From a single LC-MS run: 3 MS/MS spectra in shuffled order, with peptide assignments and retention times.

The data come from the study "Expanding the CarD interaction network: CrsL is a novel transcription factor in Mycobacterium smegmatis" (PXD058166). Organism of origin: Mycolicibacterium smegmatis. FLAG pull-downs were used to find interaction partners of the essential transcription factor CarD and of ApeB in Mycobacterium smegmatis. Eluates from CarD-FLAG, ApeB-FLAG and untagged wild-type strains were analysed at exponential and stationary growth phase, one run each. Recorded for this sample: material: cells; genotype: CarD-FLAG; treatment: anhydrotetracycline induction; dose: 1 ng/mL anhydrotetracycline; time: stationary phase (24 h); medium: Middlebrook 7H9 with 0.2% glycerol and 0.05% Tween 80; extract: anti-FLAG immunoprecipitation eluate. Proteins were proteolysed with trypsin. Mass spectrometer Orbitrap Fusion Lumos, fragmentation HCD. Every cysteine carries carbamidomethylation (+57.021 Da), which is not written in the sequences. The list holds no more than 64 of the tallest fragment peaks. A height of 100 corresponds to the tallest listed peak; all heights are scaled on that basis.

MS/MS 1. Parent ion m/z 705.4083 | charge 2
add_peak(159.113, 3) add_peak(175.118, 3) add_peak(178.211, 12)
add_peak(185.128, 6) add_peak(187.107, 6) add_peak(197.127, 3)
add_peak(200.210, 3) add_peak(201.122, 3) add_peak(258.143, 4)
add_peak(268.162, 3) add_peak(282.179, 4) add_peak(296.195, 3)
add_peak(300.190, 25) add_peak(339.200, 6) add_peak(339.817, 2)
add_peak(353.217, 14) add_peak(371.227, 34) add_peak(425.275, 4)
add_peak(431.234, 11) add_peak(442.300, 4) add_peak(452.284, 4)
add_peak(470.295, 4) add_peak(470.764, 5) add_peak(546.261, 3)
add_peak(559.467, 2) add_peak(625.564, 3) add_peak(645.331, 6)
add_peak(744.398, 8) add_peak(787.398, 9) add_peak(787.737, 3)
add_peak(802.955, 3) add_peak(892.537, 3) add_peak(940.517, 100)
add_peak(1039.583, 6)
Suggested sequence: SVLAVPVVVDGQAR (high)
Fragment assignments:
- y(1), 175.118
- y(4), 431.234
- y(5), 546.261
- y(6), 645.331
- y(7), 744.398
- y(9), 940.517
- y(9) 2+, 470.764
- y(10), 1039.583
- b(2), 187.107
- b(3), 300.190
- b(4), 371.227
- b(5), 470.295
- b(3)-H2O, 282.179
- b(4)-H2O, 353.217
- b(5)-H2O, 452.284
- a(2), 159.113
- a(5), 442.300
- int(LA), 185.128
- int(VP), 197.127
- int(AVP), 268.162
- int(VPV), 296.195
Eluted at 44.6 min

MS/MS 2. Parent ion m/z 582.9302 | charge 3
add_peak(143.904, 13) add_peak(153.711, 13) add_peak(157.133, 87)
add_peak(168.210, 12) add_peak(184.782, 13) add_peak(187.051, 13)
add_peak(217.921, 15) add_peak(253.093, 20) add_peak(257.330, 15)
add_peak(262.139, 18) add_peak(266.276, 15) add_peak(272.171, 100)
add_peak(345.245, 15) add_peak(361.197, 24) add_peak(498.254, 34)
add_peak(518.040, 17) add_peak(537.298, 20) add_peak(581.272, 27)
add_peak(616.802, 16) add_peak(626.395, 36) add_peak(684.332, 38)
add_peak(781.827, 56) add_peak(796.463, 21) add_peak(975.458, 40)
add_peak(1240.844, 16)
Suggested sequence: ALGDNDWYQWHWR (high)
Fragment assignments:
- y(2), 361.197
- y(3), 498.254
- y(4), 684.332
- y(6), 975.458
- y(7) 2+, 581.272
- y(11) 2+, 781.827
- a(2), 157.133
Eluted at 51.5 min

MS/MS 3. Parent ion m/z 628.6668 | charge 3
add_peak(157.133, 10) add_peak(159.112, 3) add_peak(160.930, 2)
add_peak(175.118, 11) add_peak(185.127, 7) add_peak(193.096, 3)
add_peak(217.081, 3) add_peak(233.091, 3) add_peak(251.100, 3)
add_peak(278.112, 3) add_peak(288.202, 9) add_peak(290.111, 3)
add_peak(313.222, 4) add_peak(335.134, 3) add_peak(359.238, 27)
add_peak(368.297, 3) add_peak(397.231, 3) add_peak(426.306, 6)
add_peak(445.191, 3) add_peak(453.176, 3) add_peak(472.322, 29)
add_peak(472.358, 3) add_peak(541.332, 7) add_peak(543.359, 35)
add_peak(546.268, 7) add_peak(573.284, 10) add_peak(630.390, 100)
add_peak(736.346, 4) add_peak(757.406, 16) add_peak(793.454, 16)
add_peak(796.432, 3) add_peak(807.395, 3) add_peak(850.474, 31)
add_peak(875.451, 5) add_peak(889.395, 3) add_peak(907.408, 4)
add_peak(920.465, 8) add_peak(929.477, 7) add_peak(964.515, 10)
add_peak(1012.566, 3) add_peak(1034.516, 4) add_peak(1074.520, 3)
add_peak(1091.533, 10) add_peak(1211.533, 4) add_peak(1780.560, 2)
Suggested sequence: ALKIDSEYNGYSAIAIR (high)
Fragment assignments:
- y(1), 175.118
- y(2), 288.202
- y(3), 359.238
- y(4), 472.322
- y(5), 543.359
- y(6), 630.390
- y(7), 793.454
- y(7) 2+, 397.231
- y(8), 850.474
- y(9), 964.515
- b(2), 185.127
- b(3), 313.222
- b(4), 426.306
- b(5), 541.332
- b(7), 757.406
- b(8), 920.465
- b(9), 1034.516
- b(10), 1091.533
- b(10) 2+, 546.268
- a(2), 157.133
- int(SE), 217.081
- int(YS-H2O), 233.091
- int(YS), 251.100
- int(YN), 278.112
- int(YNG), 335.134
- int(IDSE), 445.191
Eluted at 40.7 min